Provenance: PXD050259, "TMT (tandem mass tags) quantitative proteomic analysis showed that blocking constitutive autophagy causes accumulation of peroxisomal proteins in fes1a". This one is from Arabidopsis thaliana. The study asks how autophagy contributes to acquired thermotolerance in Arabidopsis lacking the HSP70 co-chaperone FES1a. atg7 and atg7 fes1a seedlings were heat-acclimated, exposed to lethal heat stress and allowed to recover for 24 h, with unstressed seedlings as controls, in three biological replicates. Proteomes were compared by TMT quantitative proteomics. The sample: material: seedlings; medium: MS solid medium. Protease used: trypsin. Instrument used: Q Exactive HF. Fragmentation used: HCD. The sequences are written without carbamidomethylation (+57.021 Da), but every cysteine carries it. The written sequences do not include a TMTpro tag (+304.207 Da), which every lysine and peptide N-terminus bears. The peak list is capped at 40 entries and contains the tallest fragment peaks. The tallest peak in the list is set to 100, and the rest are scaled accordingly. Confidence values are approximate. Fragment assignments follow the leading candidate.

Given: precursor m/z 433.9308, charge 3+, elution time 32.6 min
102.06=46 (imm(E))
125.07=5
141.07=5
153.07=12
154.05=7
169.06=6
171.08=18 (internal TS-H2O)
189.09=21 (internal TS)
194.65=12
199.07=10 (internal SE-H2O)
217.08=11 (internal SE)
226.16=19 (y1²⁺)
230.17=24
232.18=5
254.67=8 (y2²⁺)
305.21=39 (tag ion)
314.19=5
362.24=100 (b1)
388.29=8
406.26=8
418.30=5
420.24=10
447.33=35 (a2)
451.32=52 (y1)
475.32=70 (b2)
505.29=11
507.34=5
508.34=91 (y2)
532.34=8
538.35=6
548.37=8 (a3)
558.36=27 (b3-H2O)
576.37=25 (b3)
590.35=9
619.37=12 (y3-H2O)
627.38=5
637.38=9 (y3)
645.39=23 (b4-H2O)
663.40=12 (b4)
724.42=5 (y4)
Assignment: GLTSEGK
Conf.: 0.99
Other possibilities: none
PTMs: only the fixed ones; Molecular formula: C44[13C]14H100N10[15N]4O18; Calculated mass: 1298.7691 Da; Share of listed intensity explained: 81%; Precursor neutral mass: 1298.771 Da; Order not shown by the fragments: none